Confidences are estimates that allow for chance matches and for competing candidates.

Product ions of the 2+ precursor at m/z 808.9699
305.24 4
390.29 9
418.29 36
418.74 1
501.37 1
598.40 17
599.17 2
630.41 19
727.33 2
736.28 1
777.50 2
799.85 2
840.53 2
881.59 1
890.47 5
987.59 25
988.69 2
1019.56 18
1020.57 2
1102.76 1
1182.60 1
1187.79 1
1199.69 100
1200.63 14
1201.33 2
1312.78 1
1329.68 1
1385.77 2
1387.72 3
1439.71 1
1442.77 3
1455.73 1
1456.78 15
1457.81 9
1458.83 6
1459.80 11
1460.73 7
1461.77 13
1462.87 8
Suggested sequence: [+304.2071]-LPDFLEPALAAR
Posterior probability: 0.99
Mods: a TMTpro tag on the N-terminus; Calculated monoisotopic mass: 1615.9258 Da; Matched intensity: 74%; Bonds covered: 7 of 11; From protein: non-specific serine/threonine protein kinase (KY5_2389c, A0A291Q7F2); Residues: 215-226; Organism: Streptomyces formicae; Neutral mass: 1615.925 Da
Peak assignments:
  390.29 a1
  418.29 b1
  501.37 y5
  598.40 y6
  630.41 b3
  727.33 y7
  777.50 b4
  799.85 p-H2O²⁺
  840.53 y8
  890.47 b5
  987.59 y9
  988.69 y9 isotope
  1019.56 b6
  1020.57 b6 isotope
  1199.69 y11
  1200.63 y11 isotope
  1442.77 b11

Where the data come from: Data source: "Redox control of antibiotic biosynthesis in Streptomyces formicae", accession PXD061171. The sample under study is from Streptomyces formicae. Sample details: material: whole-cell biomass; medium: SFM agar; time: 5 days growth. The proteins had been digested by trypsin. The instrument in this experiment was Orbitrap Eclipse; ions were fragmented by CID. Fragment tolerance: 0.5 m/z.